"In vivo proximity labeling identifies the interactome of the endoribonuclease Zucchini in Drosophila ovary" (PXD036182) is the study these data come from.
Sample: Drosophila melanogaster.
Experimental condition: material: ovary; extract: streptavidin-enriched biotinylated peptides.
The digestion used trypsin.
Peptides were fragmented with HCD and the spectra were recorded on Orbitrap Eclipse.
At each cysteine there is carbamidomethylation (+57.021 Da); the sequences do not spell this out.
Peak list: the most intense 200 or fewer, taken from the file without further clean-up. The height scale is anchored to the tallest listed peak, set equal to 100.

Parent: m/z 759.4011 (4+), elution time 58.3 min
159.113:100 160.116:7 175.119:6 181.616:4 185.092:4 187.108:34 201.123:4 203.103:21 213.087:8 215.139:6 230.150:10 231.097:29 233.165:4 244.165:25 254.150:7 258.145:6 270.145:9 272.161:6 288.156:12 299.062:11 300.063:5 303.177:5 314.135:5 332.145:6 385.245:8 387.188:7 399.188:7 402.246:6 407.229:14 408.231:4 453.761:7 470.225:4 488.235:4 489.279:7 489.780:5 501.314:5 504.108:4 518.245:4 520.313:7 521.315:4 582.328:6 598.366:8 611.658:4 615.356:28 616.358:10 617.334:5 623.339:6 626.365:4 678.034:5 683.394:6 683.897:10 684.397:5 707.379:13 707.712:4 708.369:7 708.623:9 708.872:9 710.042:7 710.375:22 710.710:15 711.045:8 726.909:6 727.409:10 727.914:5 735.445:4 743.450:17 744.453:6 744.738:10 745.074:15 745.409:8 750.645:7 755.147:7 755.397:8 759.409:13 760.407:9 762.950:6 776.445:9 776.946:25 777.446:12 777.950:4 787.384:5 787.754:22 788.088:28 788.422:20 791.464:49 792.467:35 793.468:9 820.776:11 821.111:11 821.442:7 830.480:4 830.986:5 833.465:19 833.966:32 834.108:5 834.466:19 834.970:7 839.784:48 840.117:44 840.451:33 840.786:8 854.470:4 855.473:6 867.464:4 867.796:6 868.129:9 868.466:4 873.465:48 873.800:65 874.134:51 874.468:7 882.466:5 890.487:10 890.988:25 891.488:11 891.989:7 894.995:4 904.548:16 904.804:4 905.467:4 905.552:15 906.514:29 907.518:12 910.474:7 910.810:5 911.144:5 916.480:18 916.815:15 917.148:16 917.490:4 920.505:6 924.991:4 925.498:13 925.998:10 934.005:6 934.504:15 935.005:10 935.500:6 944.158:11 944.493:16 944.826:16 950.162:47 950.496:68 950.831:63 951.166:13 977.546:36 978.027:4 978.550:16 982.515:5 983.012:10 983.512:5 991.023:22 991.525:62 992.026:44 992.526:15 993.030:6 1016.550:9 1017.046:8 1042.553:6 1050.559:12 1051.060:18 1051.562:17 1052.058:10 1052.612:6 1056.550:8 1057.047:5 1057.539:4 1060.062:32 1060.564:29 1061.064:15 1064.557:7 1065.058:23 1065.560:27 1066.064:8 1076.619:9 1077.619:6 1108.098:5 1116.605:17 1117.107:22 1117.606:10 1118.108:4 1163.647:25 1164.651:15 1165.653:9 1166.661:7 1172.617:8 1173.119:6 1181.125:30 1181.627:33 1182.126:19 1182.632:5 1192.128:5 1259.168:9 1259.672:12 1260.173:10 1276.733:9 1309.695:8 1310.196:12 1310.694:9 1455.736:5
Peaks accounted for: 175.119 (y(1)), 303.177 (y(3)), 402.246 (y(4)), 501.314 (y(5)), 615.356 (y(6)), 743.450 (y(7)), 906.514 (y(8)), 453.761 (y(8)(2+)), 977.546 (y(9)), 489.279 (y(9)(2+)), 1076.619 (y(10)), 1163.647 (y(11)), 582.328 (y(11)(2+)), 1276.733 (y(12)), 830.480 (y(15)(2+)), 1016.550 (y(18)(2+)), 678.034 (y(18)(3+)), 1060.062 (y(19)(2+)), 1116.605 (y(20)(2+)), 744.738 (y(20)(3+)), 1181.125 (y(21)(2+)), 787.754 (y(21)(3+)), 820.776 (y(22)(3+)), 1259.168 (y(23)(2+)), 839.784 (y(23)(3+)), 1309.695 (y(24)(2+)), 873.465 (y(24)(3+)), 916.480 (y(25)(3+)), 950.162 (y(26)(3+)), 187.108 (b(2)), 288.156 (b(3)), 518.245 (b(5)), 1051.060 (y(19)-18(2+)), 1108.098 (y(20)-17(2+)), 1172.617 (y(21)-17(2+)), 270.145 (b(3)-18), 399.188 (b(4)-18), 159.113 (a(2)), 755.147 (prec-17(4+)), 201.123 (internal VT), 203.103 (internal TE-28), 213.087 (internal TE-18), 231.097 (internal TE), 258.145 (internal TGV), 314.135 (internal TET-18), 332.145 (internal TET), 387.188 (internal ETGV), 160.116 (a(2) M+1), 489.780 (y(9)(2+) M+1), 616.358 (y(6) M+1), 744.453 (y(7) M+1), 745.074 (y(20)(3+) M+1), 745.409 (y(20)(3+) M+2), 755.397 (prec-17(4+) M+1), 788.088 (y(21)(3+) M+1), 788.422 (y(21)(3+) M+2), 821.111 (y(22)(3+) M+1), 821.442 (y(22)(3+) M+2), 830.986 (y(15)(2+) M+1), 840.117 (y(23)(3+) M+1), 840.451 (y(23)(3+) M+2), 840.786 (y(23)(3+) M+3), 873.800 (y(24)(3+) M+1), 874.134 (y(24)(3+) M+2), 874.468 (y(24)(3+) M+3), 907.518 (y(8) M+1), 916.815 (y(25)(3+) M+1), 917.148 (y(25)(3+) M+2), 917.490 (y(25)(3+) M+3), 950.496 (y(26)(3+) M+1), 950.831 (y(26)(3+) M+2), 951.166 (y(26)(3+) M+3), 978.550 (y(9) M+1), 1017.046 (y(18)(2+) M+1), 1051.562 (y(19)-18(2+) M+1), 1052.058 (y(19)-18(2+) M+2), 1060.564 (y(19)(2+) M+1), 1061.064 (y(19)(2+) M+2), 1077.619 (y(10) M+1), 1117.107 (y(20)(2+) M+1), 1117.606 (y(20)(2+) M+2), 1118.108 (y(20)(2+) M+3), 1164.651 (y(11) M+1), 1173.119 (y(21)-17(2+) M+1), 1181.627 (y(21)(2+) M+1), 1182.126 (y(21)(2+) M+2), 1182.632 (y(21)(2+) M+3), 1259.672 (y(23)(2+) M+1), 1260.173 (y(23)(2+) M+2), 1310.196 (y(24)(2+) M+1), 1310.694 (y(24)(2+) M+2)
Sequence: SVTETGVELSNEERNLLSVAYKNVVGAR - very high, 99%
Elemental formula: C129H216N38O46 | Theoretical neutral mass: 3033.5731 Da | Precursor mass error: +0.7 ppm | Explained intensity: 58% | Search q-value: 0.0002 | Neutral mass: 3033.575 Da | Residues whose order the peaks leave open: S1-V2, N11-E13, R14-L16, G26-A27
Probable second peptide in the scan: LLQRDVEIRLESVNNSNFIGTILYPK, 4+, precursor 758.67. Ions: 244.165 (y(2)), 407.229 (y(3)), 520.313 (y(4)), 626.365 (b(5)), 791.464 (y(7)), 854.470 (b(7)), 904.548 (y(8)), 1165.653 (y(10))